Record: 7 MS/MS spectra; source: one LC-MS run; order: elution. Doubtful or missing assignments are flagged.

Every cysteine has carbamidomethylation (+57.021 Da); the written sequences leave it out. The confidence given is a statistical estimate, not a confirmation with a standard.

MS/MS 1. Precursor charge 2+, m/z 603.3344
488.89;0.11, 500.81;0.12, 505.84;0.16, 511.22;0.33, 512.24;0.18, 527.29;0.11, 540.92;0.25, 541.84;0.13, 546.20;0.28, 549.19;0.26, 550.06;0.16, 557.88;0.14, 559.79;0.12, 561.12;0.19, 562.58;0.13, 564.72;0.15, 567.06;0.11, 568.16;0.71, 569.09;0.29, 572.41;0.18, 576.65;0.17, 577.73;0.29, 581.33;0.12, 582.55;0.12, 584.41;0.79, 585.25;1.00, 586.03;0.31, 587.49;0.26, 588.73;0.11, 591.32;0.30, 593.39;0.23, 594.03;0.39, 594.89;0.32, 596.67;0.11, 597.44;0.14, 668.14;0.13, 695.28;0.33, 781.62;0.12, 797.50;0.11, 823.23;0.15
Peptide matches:
1) ALVVQGGYVSGR [high]
Annotation: y5 (581.33) | y7 (695.28) | y8 (823.23) | b5 (511.22) | b6 (568.16) | precursor-H2O(2+) (594.03) | b6 iso1 (569.09)

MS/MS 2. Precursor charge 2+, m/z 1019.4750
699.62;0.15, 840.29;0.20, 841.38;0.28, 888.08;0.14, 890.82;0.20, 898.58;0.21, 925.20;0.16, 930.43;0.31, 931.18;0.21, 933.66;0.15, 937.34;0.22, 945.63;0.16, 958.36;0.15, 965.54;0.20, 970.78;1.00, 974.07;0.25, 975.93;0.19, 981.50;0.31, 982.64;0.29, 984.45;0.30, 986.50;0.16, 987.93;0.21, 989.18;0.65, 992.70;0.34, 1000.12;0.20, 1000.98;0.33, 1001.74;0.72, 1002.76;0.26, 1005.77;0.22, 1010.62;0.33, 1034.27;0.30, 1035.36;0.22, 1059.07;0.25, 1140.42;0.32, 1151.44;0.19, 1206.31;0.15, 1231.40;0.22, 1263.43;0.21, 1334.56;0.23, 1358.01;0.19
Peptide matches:
1) QLEVYAAGGDPDSVAGEFGR [high]
Annotation: y9 (937.34) | y10 (1034.27) | y12 (1206.31) | y13 (1263.43) | y14 (1334.56) | b10-H2O (986.50) | precursor-H2O(2+) (1010.62) | y10 iso1 (1035.36)

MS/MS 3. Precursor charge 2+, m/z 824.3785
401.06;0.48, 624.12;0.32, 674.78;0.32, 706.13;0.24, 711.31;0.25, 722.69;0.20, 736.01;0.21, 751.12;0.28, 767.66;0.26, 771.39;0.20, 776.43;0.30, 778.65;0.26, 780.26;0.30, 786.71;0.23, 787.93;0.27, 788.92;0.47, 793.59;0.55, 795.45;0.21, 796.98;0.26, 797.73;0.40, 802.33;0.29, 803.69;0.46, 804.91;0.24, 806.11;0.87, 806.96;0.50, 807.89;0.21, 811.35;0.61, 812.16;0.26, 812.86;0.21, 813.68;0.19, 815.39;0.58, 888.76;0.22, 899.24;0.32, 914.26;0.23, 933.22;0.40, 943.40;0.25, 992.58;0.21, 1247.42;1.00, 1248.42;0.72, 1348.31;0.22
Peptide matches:
1) DALTPEDIYEYYR [high]
Annotation: y9 (1247.42) | y9(2+) (624.12) | y10 (1348.31) | y10(2+) (674.78) | b4 (401.06) | precursor-H2O(2+) (815.39) | y9 iso1 (1248.42)

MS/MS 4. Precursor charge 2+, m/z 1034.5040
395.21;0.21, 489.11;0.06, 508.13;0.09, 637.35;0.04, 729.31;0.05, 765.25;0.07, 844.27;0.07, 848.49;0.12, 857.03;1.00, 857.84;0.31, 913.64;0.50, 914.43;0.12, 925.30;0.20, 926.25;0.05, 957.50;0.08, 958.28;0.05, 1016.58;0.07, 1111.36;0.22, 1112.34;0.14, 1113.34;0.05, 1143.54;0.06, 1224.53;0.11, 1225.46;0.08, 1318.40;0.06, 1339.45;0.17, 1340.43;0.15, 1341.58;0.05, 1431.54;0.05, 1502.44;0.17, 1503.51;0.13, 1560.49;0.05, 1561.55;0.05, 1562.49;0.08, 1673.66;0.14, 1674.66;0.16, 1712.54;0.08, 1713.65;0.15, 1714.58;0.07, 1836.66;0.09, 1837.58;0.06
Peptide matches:
1) LELPIYDLADCQEIYGR [very high]
Annotation: y3 (395.21) | y4 (508.13) | y5 (637.35) | y6 (765.25) | y7 (925.30) | y9 (1111.36) | y10 (1224.53) | y11 (1339.45) | y12 (1502.44) | y14 (1712.54) | y14(2+) (857.03) | y15(2+) (913.64) | b6 (729.31) | b7 (844.27) | b8 (957.50) | b10 (1143.54) | b12 (1431.54) | b13 (1560.49) | b14 (1673.66) | b15 (1836.66) | y7 iso1 (926.25) | y9 iso1 (1112.34) | y10 iso1 (1225.46) | y11 iso1 (1340.43) | y12 iso1 (1503.51) | b13 iso1 (1561.55) | b14 iso1 (1674.66) | b15 iso1 (1837.58)

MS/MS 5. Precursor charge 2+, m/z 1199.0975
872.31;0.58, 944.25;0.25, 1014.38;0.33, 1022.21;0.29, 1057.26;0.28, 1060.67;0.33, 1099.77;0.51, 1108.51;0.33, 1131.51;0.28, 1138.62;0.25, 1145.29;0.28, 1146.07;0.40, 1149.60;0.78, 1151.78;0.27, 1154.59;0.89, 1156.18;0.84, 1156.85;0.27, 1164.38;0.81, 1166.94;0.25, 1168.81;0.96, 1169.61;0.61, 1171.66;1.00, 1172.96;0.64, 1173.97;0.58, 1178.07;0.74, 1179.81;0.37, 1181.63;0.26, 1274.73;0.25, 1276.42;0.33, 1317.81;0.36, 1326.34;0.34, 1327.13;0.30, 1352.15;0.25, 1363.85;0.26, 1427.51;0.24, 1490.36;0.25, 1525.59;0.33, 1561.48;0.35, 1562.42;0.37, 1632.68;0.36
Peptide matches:
1) TYGDTVQANYLDLAADEALVVR [low]
Annotation: y8 (872.31) | y11 (1171.66) | y15 (1632.68) | b14 (1525.59)

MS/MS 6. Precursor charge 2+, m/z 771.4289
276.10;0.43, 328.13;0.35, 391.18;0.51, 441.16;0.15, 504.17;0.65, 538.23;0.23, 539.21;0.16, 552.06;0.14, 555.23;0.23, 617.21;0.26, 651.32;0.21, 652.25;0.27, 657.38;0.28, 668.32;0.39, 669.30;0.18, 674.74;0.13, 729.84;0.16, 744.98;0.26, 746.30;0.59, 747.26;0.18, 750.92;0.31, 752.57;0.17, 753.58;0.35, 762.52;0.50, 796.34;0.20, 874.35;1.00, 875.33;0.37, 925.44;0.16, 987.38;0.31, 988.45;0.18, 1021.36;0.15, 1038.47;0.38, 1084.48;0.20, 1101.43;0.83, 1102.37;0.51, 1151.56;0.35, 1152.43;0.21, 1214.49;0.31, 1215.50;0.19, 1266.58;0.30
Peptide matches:
1) LDVINLQEILDTR [very high]
Annotation: y2 (276.10) | y3 (391.18) | y4 (504.17) | y5 (617.21) | y6 (746.30) | y7 (874.35) | y8 (987.38) | y9 (1101.43) | y10 (1214.49) | y11(2+) (657.38) | b3 (328.13) | b4 (441.16) | b5 (555.23) | b6 (668.32) | b7 (796.34) | b8 (925.44) | b9 (1038.47) | b10 (1151.56) | b11 (1266.58) | y9-NH3 (1084.48) | b5-NH3 (538.23) | b6-NH3 (651.32) | b9-NH3 (1021.36) | precursor-H2O(2+) (762.52) | b6 iso1 (669.30) | y6 iso1 (747.26) | y7 iso1 (875.33) | y8 iso1 (988.45) | y9 iso1 (1102.37) | b10 iso1 (1152.43) | y10 iso1 (1215.50)

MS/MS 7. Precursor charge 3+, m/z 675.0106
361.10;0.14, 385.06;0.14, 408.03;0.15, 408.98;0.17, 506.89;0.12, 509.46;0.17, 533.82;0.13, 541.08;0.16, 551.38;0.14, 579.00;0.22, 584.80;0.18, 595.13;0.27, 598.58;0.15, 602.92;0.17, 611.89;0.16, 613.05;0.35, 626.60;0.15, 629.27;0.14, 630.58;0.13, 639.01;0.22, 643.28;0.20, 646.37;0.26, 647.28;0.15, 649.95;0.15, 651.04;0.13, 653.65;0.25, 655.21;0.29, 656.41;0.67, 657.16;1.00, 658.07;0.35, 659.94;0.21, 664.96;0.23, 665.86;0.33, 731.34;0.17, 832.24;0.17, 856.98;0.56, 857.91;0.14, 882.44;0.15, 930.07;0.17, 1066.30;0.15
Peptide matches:
1) FYPEDVADELIQEITLK [high]
Annotation: y3 (361.10) | y6 (731.34) | y15(2+) (856.98) | b3 (408.03) | b9 (1066.30) | b9(2+) (533.82) | b14(2+) (832.24) | b15(2+) (882.44)

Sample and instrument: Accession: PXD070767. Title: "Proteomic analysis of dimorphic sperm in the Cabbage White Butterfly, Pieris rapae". The origin of the sample is Pieris rapae rapae. The study characterizes the sperm proteome of the Cabbage White butterfly, comparing fertilizing eupyrene sperm with anucleate apyrene sperm. Sperm morphs were separated by panning from wild-caught adult males, pooled three males per biological replicate (six per morph), and analyzed label-free with technical replicates. Sample details: health: wild-caught adult male. Protease for the digest: trypsin. Note that the data were acquired on Orbitrap Fusion Lumos with CID fragmentation. Expect fragment mass errors of up to 0.5 m/z.